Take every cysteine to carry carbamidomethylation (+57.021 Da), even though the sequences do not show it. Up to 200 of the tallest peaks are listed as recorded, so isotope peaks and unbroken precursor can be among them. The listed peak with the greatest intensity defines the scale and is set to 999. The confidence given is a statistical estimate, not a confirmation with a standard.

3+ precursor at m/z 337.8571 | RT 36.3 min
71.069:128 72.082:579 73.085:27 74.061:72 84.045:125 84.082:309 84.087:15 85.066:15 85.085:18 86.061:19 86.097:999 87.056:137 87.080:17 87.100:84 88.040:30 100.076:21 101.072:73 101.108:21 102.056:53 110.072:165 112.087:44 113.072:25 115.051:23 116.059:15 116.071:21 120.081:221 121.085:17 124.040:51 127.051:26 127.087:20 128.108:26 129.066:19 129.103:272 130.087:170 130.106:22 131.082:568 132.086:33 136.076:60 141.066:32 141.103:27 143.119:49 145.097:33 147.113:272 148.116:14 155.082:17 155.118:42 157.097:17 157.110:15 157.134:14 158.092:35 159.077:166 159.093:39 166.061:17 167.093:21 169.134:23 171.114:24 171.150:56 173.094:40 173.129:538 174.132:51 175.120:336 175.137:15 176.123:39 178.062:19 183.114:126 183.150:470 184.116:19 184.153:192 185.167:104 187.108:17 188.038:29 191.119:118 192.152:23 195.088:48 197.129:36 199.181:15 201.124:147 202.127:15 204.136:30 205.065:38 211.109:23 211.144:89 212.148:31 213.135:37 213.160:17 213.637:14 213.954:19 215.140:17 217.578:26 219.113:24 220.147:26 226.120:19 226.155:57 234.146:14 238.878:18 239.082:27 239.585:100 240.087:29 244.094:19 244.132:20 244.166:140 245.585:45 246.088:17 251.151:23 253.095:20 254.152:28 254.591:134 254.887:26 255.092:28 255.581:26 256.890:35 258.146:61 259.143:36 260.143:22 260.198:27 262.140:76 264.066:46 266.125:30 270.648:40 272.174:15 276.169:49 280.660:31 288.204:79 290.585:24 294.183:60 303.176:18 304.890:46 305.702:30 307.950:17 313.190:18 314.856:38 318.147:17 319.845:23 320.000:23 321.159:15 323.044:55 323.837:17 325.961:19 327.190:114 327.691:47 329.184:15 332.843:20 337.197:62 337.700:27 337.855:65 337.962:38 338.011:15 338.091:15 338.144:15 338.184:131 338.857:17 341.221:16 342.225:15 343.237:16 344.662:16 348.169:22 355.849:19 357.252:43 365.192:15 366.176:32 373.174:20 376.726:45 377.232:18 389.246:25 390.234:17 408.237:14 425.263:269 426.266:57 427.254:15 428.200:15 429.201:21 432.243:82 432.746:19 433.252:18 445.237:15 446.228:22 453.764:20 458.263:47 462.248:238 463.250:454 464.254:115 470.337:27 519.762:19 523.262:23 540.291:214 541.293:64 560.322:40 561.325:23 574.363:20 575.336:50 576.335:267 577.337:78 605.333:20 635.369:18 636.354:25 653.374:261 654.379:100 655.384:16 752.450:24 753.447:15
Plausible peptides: {"SATVIDHLR": 0.99}
Modifications: none; Calculated monoisotopic mass: 1010.5509 Da; Share of listed intensity explained: 35%; Precursor neutral mass: 1010.549 Da
Identified fragments: 72.082 [immonium V] | 73.085 [immonium V isotope] | 74.061 [immonium T] | 86.097 [immonium L/I] | 87.100 [immonium L/I isotope] | 88.040 [immonium D] | 110.072 [immonium H] | 112.087 [immonium R-NH3] | 131.082 [a2] | 132.086 [a2 isotope] | 141.066 [b2-H2O] | 157.110 [y1-H2O] | 158.092 [y1-NH3] | 159.077 [b2] | 175.120 [y1] | 176.123 [y1 isotope] | 213.135 [y3 2+] | 213.637 [y3 2+ isotope] | 270.648 [y4 2+] | 288.204 [y2] | 327.190 [y5 2+] | 327.691 [y5 2+ isotope] | 366.176 [int(IDH)] | 376.726 [y6 2+] | 408.237 [y3-NH3] | 425.263 [y3] | 426.266 [y3 isotope] | 427.254 [y7 2+] | 453.764 [y8-H2O 2+] | 523.262 [y4-NH3] | 540.291 [y4] | 541.293 [y4 isotope] | 635.369 [y5-H2O] | 636.354 [y5-NH3] | 653.374 [y5] | 654.379 [y5 isotope] | 655.384 [y5 2nd isotope] | 752.450 [y6] | 753.447 [y6 isotope]

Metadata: The specimen is from Homo sapiens. Sample conditions: time: 3 h; method: label-free. Proteins were cut into peptides with trypsin. Fragmentation method: HCD.